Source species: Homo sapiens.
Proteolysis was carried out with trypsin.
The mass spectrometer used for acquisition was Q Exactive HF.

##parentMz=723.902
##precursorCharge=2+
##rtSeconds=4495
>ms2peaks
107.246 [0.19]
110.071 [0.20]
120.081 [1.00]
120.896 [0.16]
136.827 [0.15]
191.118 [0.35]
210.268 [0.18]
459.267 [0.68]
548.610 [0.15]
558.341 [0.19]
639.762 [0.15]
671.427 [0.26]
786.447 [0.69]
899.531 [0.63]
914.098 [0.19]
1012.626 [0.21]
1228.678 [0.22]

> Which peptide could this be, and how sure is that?
AFSELLDLVGGLGR, 0.99

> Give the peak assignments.
120.081 -> imm(F), 786.447 -> y8, 459.267 -> y5, 899.531 -> y9, 191.118 -> a2, 671.427 -> y7, 1228.678 -> y12, 1012.626 -> y10, 558.341 -> y6

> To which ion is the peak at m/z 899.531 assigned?
m/z 899.531 is y9: the last 9 residues (LDLVGGLGR), charge 1+.